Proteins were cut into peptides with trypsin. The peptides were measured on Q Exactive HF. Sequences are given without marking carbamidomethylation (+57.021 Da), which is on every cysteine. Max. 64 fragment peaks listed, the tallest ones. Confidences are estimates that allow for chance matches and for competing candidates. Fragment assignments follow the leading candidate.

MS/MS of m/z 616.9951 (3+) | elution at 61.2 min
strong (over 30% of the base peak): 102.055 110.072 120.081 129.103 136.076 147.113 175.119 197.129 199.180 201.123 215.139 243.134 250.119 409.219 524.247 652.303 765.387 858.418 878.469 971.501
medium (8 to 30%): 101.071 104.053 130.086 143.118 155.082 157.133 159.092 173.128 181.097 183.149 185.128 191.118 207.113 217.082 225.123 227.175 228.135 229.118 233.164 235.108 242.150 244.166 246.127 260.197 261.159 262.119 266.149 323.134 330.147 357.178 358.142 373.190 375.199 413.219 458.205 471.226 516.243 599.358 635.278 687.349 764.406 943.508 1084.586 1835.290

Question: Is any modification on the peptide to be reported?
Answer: No modifications to list.

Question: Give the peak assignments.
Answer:
y1	175.119
y3	409.219
y4	524.247
y5	652.303
y6	765.387
y7	878.469
b2	242.150
b7	858.418
b8	971.501
b9	1084.586
y5-NH3	635.278
b2-NH3	225.123
a1	101.071
a8	943.508
int LQD	357.178
immonium E	102.055
immonium F	120.081

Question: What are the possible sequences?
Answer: QLTKEEELLLQDFSR - 99%

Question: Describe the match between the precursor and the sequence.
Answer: Error in ppm: +0.3 (calculated m/z 616.9949).

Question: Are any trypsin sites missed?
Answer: After K4; 1 in total.

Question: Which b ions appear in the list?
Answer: b2, b7, b8 and b9.

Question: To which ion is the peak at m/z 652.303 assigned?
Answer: You are looking at y5 at m/z 652.303, which corresponds to the last 5 residues (QDFSR), charge 1+.